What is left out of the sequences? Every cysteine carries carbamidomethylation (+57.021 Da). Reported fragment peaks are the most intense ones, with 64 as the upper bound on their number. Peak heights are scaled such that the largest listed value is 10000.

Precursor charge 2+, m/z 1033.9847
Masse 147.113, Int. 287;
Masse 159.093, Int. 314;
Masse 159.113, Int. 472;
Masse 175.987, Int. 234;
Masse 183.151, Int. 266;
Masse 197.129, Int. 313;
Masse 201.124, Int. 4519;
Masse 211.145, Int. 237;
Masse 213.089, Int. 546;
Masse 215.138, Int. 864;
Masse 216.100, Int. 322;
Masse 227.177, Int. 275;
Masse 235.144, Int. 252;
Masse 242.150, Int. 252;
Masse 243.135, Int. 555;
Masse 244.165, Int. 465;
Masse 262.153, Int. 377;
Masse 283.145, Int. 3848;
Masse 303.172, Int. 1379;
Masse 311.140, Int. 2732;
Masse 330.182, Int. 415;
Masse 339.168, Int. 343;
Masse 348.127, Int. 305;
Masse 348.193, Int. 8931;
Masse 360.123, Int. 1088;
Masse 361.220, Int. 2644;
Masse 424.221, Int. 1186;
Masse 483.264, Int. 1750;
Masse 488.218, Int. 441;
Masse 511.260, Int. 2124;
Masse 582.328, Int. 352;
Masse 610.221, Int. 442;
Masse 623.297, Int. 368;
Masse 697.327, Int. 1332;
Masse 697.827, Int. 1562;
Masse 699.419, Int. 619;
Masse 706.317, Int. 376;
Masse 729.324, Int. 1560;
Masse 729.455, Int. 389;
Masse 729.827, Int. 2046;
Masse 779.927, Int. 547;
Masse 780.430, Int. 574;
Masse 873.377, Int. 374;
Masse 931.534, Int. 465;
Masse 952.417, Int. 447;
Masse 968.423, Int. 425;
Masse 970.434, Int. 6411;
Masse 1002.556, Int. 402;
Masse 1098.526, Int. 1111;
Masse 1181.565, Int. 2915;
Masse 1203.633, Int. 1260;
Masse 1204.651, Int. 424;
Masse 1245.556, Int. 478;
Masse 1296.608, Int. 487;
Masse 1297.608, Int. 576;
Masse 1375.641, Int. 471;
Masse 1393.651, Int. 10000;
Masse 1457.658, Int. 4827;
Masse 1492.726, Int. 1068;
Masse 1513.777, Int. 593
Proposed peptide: SIFYVPDM[+15.9949]KPSM[+31.9898]FDVSR [highly likely]
PTMs: oxidation on M8 and dioxidation on M12 | Precursor mass error: +2.9 ppm | Share of listed intensity explained: 80% | Bond coverage: 10 of 16 | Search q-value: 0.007 | Protein: Heat shock protein 75 kDa, mitochondrial (TRAP1, Q12931) | Protein positions: 341-357 | Organism: Homo sapiens | Order taken from the database: S1-I2, P6-D7, S11-D14, S16-R17
Marked peaks:
Masse 147.113, Int. 287 <?>;
Masse 159.093, Int. 314 <?>;
Masse 159.113, Int. 472 <?>;
Masse 175.987, Int. 234 <?>;
Masse 183.151, Int. 266 <?>;
Masse 197.129, Int. 313 <VP internal>;
Masse 201.124, Int. 4519 <b2+>;
Masse 211.145, Int. 237 <?>;
Masse 213.089, Int. 546 <PD internal>;
Masse 215.138, Int. 864 <?>;
Masse 216.100, Int. 322 <?>;
Masse 227.177, Int. 275 <?>;
Masse 235.144, Int. 252 <?>;
Masse 242.150, Int. 252 <?>;
Masse 243.135, Int. 555 <?>;
Masse 244.165, Int. 465 <?>;
Masse 262.153, Int. 377 <y2+>;
Masse 283.145, Int. 3848 <FY-CO internal>;
Masse 303.172, Int. 1379 <?>;
Masse 311.140, Int. 2732 <FY internal>;
Masse 330.182, Int. 415 <b3-H2O+>;
Masse 339.168, Int. 343 <?>;
Masse 348.127, Int. 305 <PSM[+31.9898] internal>;
Masse 348.193, Int. 8931 <b3+>;
Masse 360.123, Int. 1088 <PDM[+15.9949] internal>;
Masse 361.220, Int. 2644 <y3+>;
Masse 424.221, Int. 1186 <?>;
Masse 483.264, Int. 1750 <a4+>;
Masse 488.218, Int. 441 <PDM[+15.9949]K internal>;
Masse 511.260, Int. 2124 <b4+>;
Masse 582.328, Int. 352 <?>;
Masse 610.221, Int. 442 <PSM[+31.9898]FD internal>;
Masse 623.297, Int. 368 <?>;
Masse 697.327, Int. 1332 <y12-CH4SO++>;
Masse 697.827, Int. 1562 <y12-CH4SO++ isotope>;
Masse 699.419, Int. 619 <?>;
Masse 706.317, Int. 376 <?>;
Masse 729.324, Int. 1560 <y12++>;
Masse 729.455, Int. 389 <?>;
Masse 729.827, Int. 2046 <y12++ isotope>;
Masse 779.927, Int. 547 <?>;
Masse 780.430, Int. 574 <?>;
Masse 873.377, Int. 374 <y7+>;
Masse 931.534, Int. 465 <?>;
Masse 952.417, Int. 447 <y8-H2O+>;
Masse 968.423, Int. 425 <?>;
Masse 970.434, Int. 6411 <y8+>;
Masse 1002.556, Int. 402 <?>;
Masse 1098.526, Int. 1111 <y9+>;
Masse 1181.565, Int. 2915 <y10-CH4SO+>;
Masse 1203.633, Int. 1260 <?>;
Masse 1204.651, Int. 424 <?>;
Masse 1245.556, Int. 478 <y10+>;
Masse 1296.608, Int. 487 <?>;
Masse 1297.608, Int. 576 <?>;
Masse 1375.641, Int. 471 <?>;
Masse 1393.651, Int. 10000 <y12-CH4SO+>;
Masse 1457.658, Int. 4827 <y12+>;
Masse 1492.726, Int. 1068 <y13-CH4SO+>;
Masse 1513.777, Int. 593 <?>

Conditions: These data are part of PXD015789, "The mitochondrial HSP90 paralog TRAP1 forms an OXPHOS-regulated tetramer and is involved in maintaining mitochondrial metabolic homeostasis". Taxon: Homo sapiens. Conditions of this sample: strain: HEK293T; material: mitochondrial lysate pull-down; treatment: bait: TRAP1 ΔStrap (hyperactive ATPase). Digestion of the proteins employed trypsin. Which instrument and fragmentation? Q Exactive and HCD.